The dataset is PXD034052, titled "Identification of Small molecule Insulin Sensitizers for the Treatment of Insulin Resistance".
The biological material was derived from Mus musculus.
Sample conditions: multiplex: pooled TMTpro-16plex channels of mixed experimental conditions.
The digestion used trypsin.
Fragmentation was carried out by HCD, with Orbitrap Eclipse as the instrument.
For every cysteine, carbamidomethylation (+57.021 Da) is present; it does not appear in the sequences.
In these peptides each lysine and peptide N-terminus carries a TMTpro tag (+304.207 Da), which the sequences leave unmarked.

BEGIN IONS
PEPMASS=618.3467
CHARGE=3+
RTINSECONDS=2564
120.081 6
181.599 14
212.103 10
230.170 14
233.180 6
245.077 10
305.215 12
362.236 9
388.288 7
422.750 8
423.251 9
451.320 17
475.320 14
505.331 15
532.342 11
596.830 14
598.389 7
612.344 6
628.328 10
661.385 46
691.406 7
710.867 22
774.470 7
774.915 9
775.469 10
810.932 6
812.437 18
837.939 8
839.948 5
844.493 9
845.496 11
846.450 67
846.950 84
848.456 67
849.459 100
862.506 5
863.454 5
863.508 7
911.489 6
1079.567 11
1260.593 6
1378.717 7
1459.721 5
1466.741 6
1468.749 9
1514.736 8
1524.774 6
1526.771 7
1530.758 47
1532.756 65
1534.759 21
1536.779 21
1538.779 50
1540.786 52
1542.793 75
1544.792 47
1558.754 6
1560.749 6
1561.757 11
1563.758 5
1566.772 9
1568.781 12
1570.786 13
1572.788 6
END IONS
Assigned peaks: 451.320 [y1], 598.389 [y2], 1079.567 [y7], 596.830 [y8++], 1378.717 [y10], 362.236 [b1], 475.320 [b2], 532.342 [b3], 661.385 [b4], 774.470 [b5], 612.344 [prec-H2O+++], 120.081 [imm. F], 305.215 [cleaved tag]
Ranking:
* GLGEISAATEFK with a sodium ion in place of a proton (+21.982 Da); the site is not settled (about even, 40%)
* none of these (about even, 60%)